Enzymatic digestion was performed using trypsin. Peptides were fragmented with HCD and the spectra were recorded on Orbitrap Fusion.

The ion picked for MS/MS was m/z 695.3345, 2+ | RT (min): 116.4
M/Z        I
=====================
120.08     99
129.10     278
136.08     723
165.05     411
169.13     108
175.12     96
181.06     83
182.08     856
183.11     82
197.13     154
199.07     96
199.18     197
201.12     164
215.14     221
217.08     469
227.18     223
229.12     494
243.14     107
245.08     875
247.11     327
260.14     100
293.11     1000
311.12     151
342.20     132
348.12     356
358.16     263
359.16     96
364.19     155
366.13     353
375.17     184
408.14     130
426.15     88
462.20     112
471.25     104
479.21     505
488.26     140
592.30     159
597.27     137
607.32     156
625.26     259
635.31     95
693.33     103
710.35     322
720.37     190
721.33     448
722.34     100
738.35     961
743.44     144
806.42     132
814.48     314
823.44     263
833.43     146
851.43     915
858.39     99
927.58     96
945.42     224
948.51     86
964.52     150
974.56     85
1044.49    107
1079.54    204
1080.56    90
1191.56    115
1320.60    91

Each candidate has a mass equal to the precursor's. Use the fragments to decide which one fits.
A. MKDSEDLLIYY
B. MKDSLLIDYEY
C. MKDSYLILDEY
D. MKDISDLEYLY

Choose C, MKDSYLILDEY. Looking at matched b and y ions, we get 4 for A, 6 for B, 11 for C and 4 for D.

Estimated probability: 0.99
Ions assigned: 136.08: immonium Y | 182.08: y1 | 199.18: internal LI-CO | 201.12: internal LD-CO | 217.08: internal DE-CO | 227.18: internal LI | 229.12: internal LD | 245.08: internal DE | 260.14: b2 | 293.11: y2-H2O | 311.12: y2 | 342.20: internal ILD | 348.12: internal DSY-H2O | 358.16: internal LDE | 364.19: internal SYL | 366.13: internal DSY | 375.17: b3 | 408.14: y3-H2O | 426.15: y3 | 462.20: b4 | 471.25: internal ILDE | 479.21: internal DSYL | 597.27: a5 | 625.26: b5 | 721.33: b6-NH3 | 738.35: b6 | 823.44: a7 | 833.43: b7-H2O | 851.43: b7 | 964.52: b8 | 1079.54: b9 | 1191.56: b10-NH3